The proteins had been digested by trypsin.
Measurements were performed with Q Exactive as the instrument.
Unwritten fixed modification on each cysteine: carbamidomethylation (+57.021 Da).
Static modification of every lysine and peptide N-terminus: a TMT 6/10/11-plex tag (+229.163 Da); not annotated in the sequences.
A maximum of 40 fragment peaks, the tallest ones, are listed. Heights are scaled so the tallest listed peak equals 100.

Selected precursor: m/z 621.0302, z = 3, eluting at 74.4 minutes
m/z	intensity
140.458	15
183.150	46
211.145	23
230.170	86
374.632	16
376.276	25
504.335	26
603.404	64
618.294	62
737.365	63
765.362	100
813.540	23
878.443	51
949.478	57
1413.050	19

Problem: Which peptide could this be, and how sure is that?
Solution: {"DESGFLAVPLVQK": "99%"}

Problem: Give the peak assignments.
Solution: PL-28 internal (183.150), PL internal (211.145), whole tag (230.170), y1 (376.276), y2 (504.335), y3 (603.404), b4 (618.294), a5 (737.365), b5 (765.362), y5 (813.540), b6 (878.443), b7 (949.478)

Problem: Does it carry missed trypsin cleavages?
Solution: No.

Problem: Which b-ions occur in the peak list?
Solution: b4, b5, b6 and b7.

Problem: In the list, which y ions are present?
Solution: y1, y2, y3 and y5.

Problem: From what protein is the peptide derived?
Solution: Kynurenine formamidase (afmid, Q566U4), residues 94 to 106.